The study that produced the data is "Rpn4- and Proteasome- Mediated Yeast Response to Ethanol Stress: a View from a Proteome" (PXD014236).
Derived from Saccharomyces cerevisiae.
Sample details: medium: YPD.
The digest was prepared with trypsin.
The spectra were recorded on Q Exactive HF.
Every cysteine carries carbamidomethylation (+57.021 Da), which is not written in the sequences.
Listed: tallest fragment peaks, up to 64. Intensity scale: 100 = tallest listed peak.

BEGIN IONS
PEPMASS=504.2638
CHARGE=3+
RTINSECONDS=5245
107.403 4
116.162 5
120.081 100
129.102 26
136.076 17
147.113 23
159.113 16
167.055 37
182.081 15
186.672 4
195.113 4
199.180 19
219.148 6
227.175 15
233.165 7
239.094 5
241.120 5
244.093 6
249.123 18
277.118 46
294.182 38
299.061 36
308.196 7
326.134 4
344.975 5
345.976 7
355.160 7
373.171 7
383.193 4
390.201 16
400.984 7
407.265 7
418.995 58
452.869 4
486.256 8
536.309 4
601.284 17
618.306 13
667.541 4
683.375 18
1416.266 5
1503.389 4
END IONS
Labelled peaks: 120.081 (imm F) | 129.102 (y1-H2O) | 147.113 (y1) | 241.120 (b2-NH3) | 294.182 (y2) | 355.160 (b3-H2O) | 373.171 (b3) | 390.201 (int(FEL)) | 407.265 (y3) | 486.256 (b4) | 536.309 (y4) | 601.284 (b5) | 683.375 (y5)
Shortlist:
- KEDIDQVFELFK, high, 99%
Modifications: none; Monoisotopic mass: 1509.7715 Da; Bond coverage: 8 of 11; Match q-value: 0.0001; From protein: Glycylpeptide N-tetradecanoyltransferase (NMT1, P14743); Protein positions: 266-277; Taxon: Saccharomyces cerevisiae